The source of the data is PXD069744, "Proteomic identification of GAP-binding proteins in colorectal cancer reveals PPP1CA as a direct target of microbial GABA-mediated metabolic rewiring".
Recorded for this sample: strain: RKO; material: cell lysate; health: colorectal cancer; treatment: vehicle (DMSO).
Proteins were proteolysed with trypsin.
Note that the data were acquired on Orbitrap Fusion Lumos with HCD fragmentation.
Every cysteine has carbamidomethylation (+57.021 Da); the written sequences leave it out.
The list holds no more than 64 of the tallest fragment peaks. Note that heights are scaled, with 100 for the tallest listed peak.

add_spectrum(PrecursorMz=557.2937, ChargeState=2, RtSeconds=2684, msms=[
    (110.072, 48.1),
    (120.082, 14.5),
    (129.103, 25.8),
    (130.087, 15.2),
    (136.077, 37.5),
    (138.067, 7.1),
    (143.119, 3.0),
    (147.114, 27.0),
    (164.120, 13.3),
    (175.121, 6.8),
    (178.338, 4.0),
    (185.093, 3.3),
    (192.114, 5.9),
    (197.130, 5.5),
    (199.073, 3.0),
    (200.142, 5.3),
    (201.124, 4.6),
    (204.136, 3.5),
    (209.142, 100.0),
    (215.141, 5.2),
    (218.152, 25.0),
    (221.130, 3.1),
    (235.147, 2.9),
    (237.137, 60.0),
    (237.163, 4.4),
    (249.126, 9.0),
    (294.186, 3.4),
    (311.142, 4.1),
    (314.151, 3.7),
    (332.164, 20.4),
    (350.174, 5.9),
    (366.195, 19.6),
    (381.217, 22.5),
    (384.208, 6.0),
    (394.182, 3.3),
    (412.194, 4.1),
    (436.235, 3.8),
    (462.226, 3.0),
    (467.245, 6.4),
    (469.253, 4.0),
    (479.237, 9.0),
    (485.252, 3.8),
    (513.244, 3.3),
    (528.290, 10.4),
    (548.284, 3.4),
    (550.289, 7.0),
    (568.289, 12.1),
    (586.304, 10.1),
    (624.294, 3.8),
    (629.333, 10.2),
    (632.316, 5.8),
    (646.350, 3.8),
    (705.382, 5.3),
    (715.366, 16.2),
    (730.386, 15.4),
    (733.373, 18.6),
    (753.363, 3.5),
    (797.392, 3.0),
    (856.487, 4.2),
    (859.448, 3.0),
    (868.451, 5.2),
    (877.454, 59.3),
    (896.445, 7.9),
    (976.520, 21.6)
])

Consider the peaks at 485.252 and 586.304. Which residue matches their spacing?
Between the peaks lies a gap of 101.052, matching threonine (T), for which the residue mass is 101.048.

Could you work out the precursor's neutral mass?
That works out to 1112.573 Da: (m/z − 1.00728) × 2.

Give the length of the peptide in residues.
Its length is 9 residues.

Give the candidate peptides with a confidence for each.
HVFTTFYAK (confident, 99%)

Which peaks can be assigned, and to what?
110.072  Imm-H
120.082  Imm-F
129.103  y1-H2O
130.087  y1-NH3
136.077  Imm-Y
147.114  y1
200.142  y2-H2O
201.124  y2-NH3
209.142  a2
218.152  y2
221.130  int FT-CO
237.137  b2
249.126  int FT
311.142  int FY
332.164  int FTT-H2O
350.174  int FTT
366.195  b3-H2O
381.217  y3
384.208  b3
394.182  int TFY-H2O
412.194  int TFY
467.245  b4-H2O
485.252  b4
528.290  y4
548.284  prec-H2O++
568.289  b5-H2O
586.304  b5
629.333  y5
705.382  a6
715.366  b6-H2O
730.386  y6
733.373  b6
859.448  y7-H2O
877.454  y7
896.445  b7
976.520  y8

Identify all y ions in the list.
y1, y2, y3, y4, y5, y6, y7 and y8.

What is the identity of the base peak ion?
You are looking at a2 at m/z 209.142, which corresponds to the first 2 residues (HV), charge 1+, minus CO.